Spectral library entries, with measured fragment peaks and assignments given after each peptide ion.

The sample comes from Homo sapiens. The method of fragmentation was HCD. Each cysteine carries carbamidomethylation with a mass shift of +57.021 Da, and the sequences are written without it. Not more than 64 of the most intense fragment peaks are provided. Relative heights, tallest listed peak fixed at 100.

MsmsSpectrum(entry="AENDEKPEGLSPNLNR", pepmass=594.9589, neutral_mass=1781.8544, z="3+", mass=[613.34, 1096.57, 173.09, 700.37, 307.17, 129.10, 201.09, 516.29, 870.48, 791.89, 230.08, 240.13, 155.08, 359.12, 970.41, 350.69, 402.25, 999.52, 548.79, 612.84, 175.12, 397.21, 783.39, 298.66, 1079.55, 1078.56, 484.24, 813.46, 734.87, 1083.49, 201.12, 655.34, 212.10, 227.10, 539.79, 559.20, 258.15, 284.12, 289.16, 369.21, 530.32, 499.26, 245.08, 315.13, 525.30, 342.09, 202.08, 272.14, 466.23, 199.11, 549.26, 341.11, 856.41, 549.75, 385.22, 612.33, 677.36, 147.11, 589.33, 981.51, 470.19, 412.22, 143.12, 367.20], intensity=[100, 98, 62, 50, 39, 38, 35, 26, 19, 17, 16, 16, 12, 12, 11, 11, 10, 10, 9, 9, 8, 7, 7, 6, 6, 6, 5, 5, 5, 5, 5, 4, 4, 4, 4, 4, 4, 4, 4, 4, 4, 4, 4, 4, 3, 3, 3, 3, 3, 3, 3, 3, 3, 3, 3, 3, 3, 3, 3, 3, 3, 3, 3, 3], label=["y5", "y10", "a2", "y6", "y5^2", "", "b2", "y4", "y8", "y14^2", "int. ND", "int. EK-18", "", "int. END", "b9", "y6^2", "y3", "y9", "y10^2", "y11^2", "y1", "int. PEGL", "y14-17^2", "y5-17^2", "y10-17", "y10-18", "int. EKPE", "y7", "y13^2", "b10", "int. LS", "", "int. PN", "int. PE", "y10-18^2", "b5", "int. EK", "int. PEG", "y2", "", "", "y4-17", "int. DE", "b3", "", "", "int. ND-28", "y2-17", "", "int. PE-28", "", "int. END-18", "y15^2", "", "y3-17", "", "y12^2", "", "", "y9-18", "", "int. KPEG", "", ""])
Est. probability: 99%

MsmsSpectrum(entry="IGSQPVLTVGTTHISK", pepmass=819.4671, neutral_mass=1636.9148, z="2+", mass=[1252.73, 943.52, 743.40, 1056.60, 386.20, 368.19, 171.11, 1217.63, 275.17, 626.87, 257.16, 842.47, 216.10, 1019.59, 682.39, 502.25, 234.14, 1234.71, 590.28, 710.38, 198.09, 1155.69, 197.13, 484.29, 129.10, 432.24, 273.12, 681.89, 255.11, 1235.73, 393.25, 906.50, 340.20, 599.29, 564.31, 1124.63, 582.33, 258.14, 801.94, 1057.95, 347.23, 760.42, 585.34, 1683.24, 686.38, 229.12, 469.24, 358.21, 394.21, 147.11, 760.89, 597.30, 763.43, 603.76, 251.15, 369.19, 310.21, 175.12, 169.13, 215.14, 240.14, 191.58, 145.06, 171.39], intensity=[100, 48, 36, 34, 28, 28, 21, 19, 18, 17, 16, 16, 15, 13, 12, 10, 10, 9, 9, 9, 8, 8, 6, 5, 5, 5, 4, 4, 4, 4, 4, 4, 4, 4, 4, 4, 4, 4, 4, 4, 3, 3, 3, 3, 3, 3, 3, 3, 3, 3, 3, 3, 3, 3, 2, 2, 2, 2, 2, 2, 2, 2, 2, 2], label=["y12", "y9", "y7", "y10", "b4", "b4-18", "b2", "", "", "y12^2", "", "y8", "int. SQ", "", "y13-17^2", "", "y2", "y12-18", "", "", "int. SQ-18", "", "int. PV", "y4", "y1-18", "", "int. GSQ", "y13-18^2", "int. GSQ-18", "", "", "", "", "", "b6-18", "", "b6", "b3", "", "", "y3", "", "y5", "", "y6", "", "", "a4", "", "y1", "", "", "", "", "int. HI", "", "int. PVL", "", "int. PV-28", "int. LT", "b3-18", "", "int. GS", ""])
Est. probability: 99%